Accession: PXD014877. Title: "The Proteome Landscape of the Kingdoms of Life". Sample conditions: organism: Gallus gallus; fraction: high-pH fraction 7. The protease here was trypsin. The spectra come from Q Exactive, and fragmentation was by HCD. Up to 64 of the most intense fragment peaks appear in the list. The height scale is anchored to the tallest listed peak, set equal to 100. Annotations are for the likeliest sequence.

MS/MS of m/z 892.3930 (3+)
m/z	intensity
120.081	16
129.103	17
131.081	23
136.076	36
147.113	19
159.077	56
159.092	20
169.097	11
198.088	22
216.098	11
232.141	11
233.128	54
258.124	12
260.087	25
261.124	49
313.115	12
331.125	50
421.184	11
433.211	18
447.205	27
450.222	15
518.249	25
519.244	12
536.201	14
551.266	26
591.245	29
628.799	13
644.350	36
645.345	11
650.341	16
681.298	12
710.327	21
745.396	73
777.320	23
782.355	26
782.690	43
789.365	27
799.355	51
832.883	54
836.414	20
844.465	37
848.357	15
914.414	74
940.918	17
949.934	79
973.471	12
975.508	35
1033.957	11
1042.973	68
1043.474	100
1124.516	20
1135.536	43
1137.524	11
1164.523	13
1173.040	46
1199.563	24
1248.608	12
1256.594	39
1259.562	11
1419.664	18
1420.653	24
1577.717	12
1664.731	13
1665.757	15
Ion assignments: 129.103 = y1-H2O; 131.081 = a2; 136.076 = Y immonium; 147.113 = y1; 159.077 = b2; 159.092 = W immonium; 198.088 = b3-H2O; 216.098 = b3; 233.128 = int. PY-CO; 258.124 = int. WA; 260.087 = int. SGD; 261.124 = int. PY; 313.115 = b4-H2O; 331.125 = b4; 421.184 = int. YWA; 447.205 = int. PYW; 450.222 = y4; 551.266 = y5; 591.245 = b6; 628.799 = y11++; 650.341 = y6; 710.327 = y12++; 777.320 = b7; 789.365 = y14++; 832.883 = y15++; 836.414 = y7; 848.357 = b8; 914.414 = y16++; 940.918 = y17-H2O++; 949.934 = y17++; 973.471 = y8; 1033.957 = y18-H2O++; 1042.973 = y18++; 1043.474 = y18++ iso1; 1124.516 = y19++; 1164.523 = y20-NH3++; 1173.040 = y20++; 1199.563 = y10; 1256.594 = y11; 1419.664 = y12; 1577.717 = y14; 1664.731 = y15
Interpretation: ASGDPYWAYSGTYGPEHWVTSSEK
How sure: confident
Precursor mass error: -1.5 ppm
Explained intensity: 70%
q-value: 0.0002
Protein: Receptor-type tyrosine-protein phosphatase gamma (PTPRG, A0A8V0ZH43)
Protein positions: 109-132
Protein's organism: Gallus gallus
Measured neutral mass: 2674.157 Da